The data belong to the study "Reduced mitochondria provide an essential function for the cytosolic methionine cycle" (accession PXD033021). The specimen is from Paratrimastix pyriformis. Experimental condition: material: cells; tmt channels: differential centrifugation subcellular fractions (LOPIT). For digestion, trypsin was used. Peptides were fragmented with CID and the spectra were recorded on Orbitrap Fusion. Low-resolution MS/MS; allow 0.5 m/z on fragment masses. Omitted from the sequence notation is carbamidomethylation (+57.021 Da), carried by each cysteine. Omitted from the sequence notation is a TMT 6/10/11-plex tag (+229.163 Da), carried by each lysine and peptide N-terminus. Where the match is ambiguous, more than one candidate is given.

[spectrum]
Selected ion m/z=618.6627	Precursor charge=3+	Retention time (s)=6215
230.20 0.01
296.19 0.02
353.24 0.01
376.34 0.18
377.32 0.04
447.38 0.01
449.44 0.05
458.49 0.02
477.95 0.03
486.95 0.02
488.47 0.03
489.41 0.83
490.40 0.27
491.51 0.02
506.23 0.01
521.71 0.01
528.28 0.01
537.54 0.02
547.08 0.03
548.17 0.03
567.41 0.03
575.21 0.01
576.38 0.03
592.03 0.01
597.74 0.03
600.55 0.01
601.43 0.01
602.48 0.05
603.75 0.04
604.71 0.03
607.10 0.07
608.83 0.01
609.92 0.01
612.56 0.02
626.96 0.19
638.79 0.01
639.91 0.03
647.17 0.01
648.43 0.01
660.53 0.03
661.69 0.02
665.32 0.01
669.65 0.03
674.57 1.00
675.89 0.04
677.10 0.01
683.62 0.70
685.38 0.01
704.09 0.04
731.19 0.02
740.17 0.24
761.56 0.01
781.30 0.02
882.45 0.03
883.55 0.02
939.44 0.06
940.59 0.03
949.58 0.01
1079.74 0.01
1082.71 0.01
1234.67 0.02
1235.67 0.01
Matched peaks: 674.57 [b(10)-H2O^2 or y(10)^2]; 489.41 [y(2)]; 683.62 [b(10)^2]; 490.40 [y(2)+i]; 740.17 [b(11)^2]; 626.96 [b(9)^2]; 376.34 [y(1)]; 939.44 [b(6)]; 449.44 [y(6)-H2O^2]; 602.48 [y(3)]; 377.32 [b(1)]; 576.38 [b(8)^2]; 940.59 [b(6)+i]; 882.45 [b(5)]; 567.41 [b(8)-H2O^2]; 477.95 [y(7)-H2O^2]; 458.49 [y(6)^2]; 883.55 [b(5)+i]
What it could be: {"FEDCTGPDTIIK": "99%"}
Elemental formula: C76[13C]8H134N16[15N]2O26S | Calculated monoisotopic mass: 1852.9646 Da | Error: +0.9 ppm | Explained intensity: 81% | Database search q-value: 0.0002 | Protein match: RNA helicase (PAPYR_216, A0ABQ8UV61) | Organism: Paratrimastix pyriformis | Measured neutral mass: 1852.966 Da | Residues the ladder does not order: E2-T5, P7-D8